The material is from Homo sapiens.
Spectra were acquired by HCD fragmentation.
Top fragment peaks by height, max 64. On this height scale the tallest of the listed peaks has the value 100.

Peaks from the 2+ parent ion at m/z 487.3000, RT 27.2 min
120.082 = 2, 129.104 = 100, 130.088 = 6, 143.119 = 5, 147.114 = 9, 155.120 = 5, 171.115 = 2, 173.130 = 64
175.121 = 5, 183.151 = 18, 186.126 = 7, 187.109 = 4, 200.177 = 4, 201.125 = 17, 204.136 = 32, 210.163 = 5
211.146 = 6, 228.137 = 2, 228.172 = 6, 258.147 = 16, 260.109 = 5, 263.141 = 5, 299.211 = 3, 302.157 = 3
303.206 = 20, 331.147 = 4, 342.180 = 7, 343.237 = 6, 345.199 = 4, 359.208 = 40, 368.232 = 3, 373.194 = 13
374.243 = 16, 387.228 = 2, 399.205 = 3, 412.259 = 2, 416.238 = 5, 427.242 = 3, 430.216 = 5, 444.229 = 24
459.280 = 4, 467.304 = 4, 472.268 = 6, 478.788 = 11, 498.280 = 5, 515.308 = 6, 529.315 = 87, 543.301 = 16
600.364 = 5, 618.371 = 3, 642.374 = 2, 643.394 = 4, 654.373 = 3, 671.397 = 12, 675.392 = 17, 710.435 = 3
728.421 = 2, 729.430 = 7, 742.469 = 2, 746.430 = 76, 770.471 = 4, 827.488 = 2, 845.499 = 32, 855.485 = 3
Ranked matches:
- KVAGMLAVGK | 0.99
Modifications: none
Monoisotopic mass: 972.5790 Da
Precursor mass error: +6.6 ppm
Bonds covered: 8 of 9
From protein: Protein-glutamine gamma-glutamyltransferase E (TGM3, Q08188)
Order taken from the database: M5-L6
Annotated peaks: y1-H2O 129.104, y1-NH3 130.088, y1 147.114, y2-H2O 186.126, y2-NH3 187.109, a2 200.177, y2 204.136, b2-H2O 210.163, b2-NH3 211.146, internal VAG 228.137, b2 228.172, internal AGM 260.109, b3 299.211, internal GML 302.157, y3 303.206, internal AGML 373.194, y4 374.243, parent-NH3^2+ 478.788, b6 600.364, y6 618.371, b7-NH3 654.373, b7 671.397, y7 675.392, a8 742.469, y8 746.430, b8 770.471, b9 827.488, y9 845.499